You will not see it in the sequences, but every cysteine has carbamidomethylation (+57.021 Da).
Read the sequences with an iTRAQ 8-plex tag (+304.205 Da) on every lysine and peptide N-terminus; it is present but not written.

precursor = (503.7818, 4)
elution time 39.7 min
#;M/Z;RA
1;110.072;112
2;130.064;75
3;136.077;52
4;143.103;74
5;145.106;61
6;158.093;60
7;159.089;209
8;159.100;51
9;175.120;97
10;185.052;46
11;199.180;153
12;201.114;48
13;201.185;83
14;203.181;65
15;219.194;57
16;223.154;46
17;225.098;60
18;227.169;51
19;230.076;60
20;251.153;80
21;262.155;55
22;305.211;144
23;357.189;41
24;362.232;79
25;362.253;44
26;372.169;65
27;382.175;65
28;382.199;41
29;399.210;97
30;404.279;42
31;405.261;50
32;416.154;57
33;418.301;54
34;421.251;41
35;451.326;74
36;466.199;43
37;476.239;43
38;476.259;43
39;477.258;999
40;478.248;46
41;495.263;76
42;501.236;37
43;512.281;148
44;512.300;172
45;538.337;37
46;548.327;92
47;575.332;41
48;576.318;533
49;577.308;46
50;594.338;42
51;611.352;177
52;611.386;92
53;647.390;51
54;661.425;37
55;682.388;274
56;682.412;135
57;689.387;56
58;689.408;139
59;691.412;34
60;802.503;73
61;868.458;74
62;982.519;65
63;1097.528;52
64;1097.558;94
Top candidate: GDVLLIDNWAVLHSR
Assignment confidence: confident, 99%
Error: -8.8 ppm | Share of listed intensity explained: 68% | Backbone bonds with an ion: 14 of 14 | Residues the ladder does not order: none
Peak annotations:
110.07: immonium H
158.09: y1-NH3
159.09: immonium W
175.12: y1
223.15: internal LH-CO
225.10: internal HS
230.08: internal DN
251.15: internal LH
262.16: y2
305.21: whole tag
357.19: internal WAV
362.23: b1
372.17: internal NWA
382.18: y3-NH3
399.21: y3
416.15: internal DNW
421.25: internal AVLH
477.26: b2
495.26: y4-NH3
512.30: y4
548.33: a3
576.32: b3
594.34: y5-NH3
611.35: y5
661.43: a4
682.39: y6
689.41: b4
802.50: b5
868.46: y7
982.52: y8
1097.56: y9

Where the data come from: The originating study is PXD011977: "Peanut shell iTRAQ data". The sample analysed here came from Arachis hypogaea. Conditions of this sample: run type: fraction series; material: shell; extract: high-pH reversed-phase peptide fraction; itraq channels: mixed treatment conditions. Digestion: trypsin. Analysis was carried out on TripleTOF 5600.